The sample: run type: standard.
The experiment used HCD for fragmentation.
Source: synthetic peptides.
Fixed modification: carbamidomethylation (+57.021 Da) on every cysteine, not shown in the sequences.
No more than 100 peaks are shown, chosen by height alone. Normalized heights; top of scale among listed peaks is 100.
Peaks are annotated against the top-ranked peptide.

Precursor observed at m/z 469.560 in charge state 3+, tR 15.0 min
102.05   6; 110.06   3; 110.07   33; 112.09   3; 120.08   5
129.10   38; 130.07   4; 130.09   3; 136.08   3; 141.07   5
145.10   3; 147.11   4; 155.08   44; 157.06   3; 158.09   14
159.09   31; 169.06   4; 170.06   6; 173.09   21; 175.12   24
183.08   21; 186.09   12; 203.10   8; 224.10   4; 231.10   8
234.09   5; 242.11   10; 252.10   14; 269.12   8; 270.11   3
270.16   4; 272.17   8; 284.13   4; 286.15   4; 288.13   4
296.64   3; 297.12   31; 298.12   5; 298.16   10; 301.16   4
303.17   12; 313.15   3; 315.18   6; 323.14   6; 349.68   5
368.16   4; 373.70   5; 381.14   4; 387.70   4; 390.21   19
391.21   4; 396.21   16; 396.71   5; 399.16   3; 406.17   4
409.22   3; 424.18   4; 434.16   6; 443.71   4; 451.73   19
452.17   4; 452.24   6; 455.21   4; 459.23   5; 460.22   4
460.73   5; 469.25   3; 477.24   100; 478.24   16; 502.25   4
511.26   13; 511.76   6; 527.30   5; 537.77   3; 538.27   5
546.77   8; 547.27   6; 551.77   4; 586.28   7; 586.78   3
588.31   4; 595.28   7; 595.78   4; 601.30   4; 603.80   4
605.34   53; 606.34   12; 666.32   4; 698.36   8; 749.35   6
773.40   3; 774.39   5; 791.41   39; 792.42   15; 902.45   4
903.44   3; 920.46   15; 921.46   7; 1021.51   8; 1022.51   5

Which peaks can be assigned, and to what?
175.12: y1, 303.17: y2, 390.21: y3, 477.24: y4, 605.34: y5, 791.41: y6, 396.21: y6²⁺, 920.46: y7, 460.73: y7²⁺, 1021.51: y8, 511.26: y8²⁺, 546.77: y9²⁺, 603.80: y10²⁺, 158.09: y1-NH3, 286.15: y2-NH3, 459.23: y4-H2O, 588.31: y5-NH3, 773.40: y6-H2O, 774.39: y6-NH3, 387.70: y6-NH3²⁺, 902.45: y7-H2O, 903.44: y7-NH3, 451.73: y7-H2O²⁺, 502.25: y8-H2O²⁺, 537.77: y9-H2O²⁺, 538.27: y9-NH3²⁺, 595.28: y10-NH3²⁺, 183.08: b2-H2O, 297.12: b3-H2O, 368.16: b4-H2O, 102.05: a1, 173.09: a2, 186.09: internal AN, 203.10: internal TE-CO, 231.10: internal TE, 315.18: internal WK, 112.09: imm R-NH3, 159.09: imm W, 391.21: y3 13C, 396.71: y6²⁺ 13C, 478.24: y4 13C, 511.76: y8²⁺ 13C, 547.27: y9²⁺ 13C, 595.78: y10-NH3²⁺ 13C, 606.34: y5 13C, 792.42: y6 13C, 921.46: y7 13C, 1022.51: y8 13C

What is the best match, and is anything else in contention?
- EANATEWKSSQR (confidence 99%)

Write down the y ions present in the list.
y1, y2, y3, y4, y5, y6, y7, y8, y9 and y10.

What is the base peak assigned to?
m/z 477.24 is identified as y4, representing the last 4 residues (SSQR), charge 1+.

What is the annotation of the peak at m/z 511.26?
You are looking at y8²⁺ at m/z 511.26, which corresponds to the last 8 residues (TEWKSSQR), charge 2+.